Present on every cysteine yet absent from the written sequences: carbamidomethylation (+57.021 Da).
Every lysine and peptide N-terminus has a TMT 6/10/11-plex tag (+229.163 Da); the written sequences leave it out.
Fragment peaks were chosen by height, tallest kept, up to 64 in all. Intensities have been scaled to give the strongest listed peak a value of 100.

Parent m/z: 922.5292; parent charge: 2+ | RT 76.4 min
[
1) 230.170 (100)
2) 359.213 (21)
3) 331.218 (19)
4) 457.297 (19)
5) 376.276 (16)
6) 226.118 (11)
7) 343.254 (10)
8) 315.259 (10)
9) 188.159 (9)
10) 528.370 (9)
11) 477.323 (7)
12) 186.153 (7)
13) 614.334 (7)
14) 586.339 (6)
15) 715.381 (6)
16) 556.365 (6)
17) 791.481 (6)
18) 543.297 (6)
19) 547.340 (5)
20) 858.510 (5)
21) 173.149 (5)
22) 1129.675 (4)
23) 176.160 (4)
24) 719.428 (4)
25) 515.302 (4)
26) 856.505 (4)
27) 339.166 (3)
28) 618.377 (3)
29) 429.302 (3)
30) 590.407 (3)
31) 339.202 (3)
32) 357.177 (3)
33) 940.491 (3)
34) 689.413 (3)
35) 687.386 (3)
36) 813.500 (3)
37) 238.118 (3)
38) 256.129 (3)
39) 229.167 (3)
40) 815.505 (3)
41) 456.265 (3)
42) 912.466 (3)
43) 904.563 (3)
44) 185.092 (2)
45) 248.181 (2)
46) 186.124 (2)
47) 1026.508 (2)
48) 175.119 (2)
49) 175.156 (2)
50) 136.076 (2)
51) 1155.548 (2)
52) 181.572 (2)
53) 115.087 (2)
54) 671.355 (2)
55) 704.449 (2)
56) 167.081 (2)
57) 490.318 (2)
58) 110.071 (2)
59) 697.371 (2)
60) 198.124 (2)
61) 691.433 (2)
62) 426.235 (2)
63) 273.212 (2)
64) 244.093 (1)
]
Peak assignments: y_1 +K (376.276); y_2 +T (477.323); y_3 +L (590.407); y_4 +N (704.449); y_5 +S (791.481); y_6 +I (904.563); y_8 +PQ (1129.675); b_1 +E (359.213); b_2 +P (456.265); b_3 +S (543.297); b_4 +A (614.334); b_5 +T (715.381); b_7 +PQ (940.491); b_5-H2O (697.371); a_1 (331.218); a_3 (515.302); a_4 (586.339); a_5 (687.386); internal-PSA-H2O (238.118); internal-PSA (256.129); internal-PQI (339.202); internal-PSAT (357.177); internal-PQIS (426.235); tag ion (230.170)
Leading candidate: EPSATPQISNLTK
Assignment confidence: secure, 99%
Close rivals: -
Bond coverage: 11 of 12
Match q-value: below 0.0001
Protein: CAP-Gly domain-containing linker protein 1 (Clip1, Q922J3)
Position in protein: 177-189
Protein's organism: Mus musculus
Neutral mass: 1843.044 Da
Residues whose order the peaks leave open: P6-Q7

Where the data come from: Source organism: Mus musculus. Conditions of this sample: strain: C57BL/6J background; material: hippocampus; time: postnatal day 20; extract: total proteome (phospho-enrichment flow-through), high-pH reversed-phase fraction; tmt mix: 5 control and 5 Ndr1/2 double knockout hippocampi; fraction: high-pH fraction 4. The proteins underwent trypsin digestion. How were the spectra acquired? On Orbitrap Eclipse, using HCD.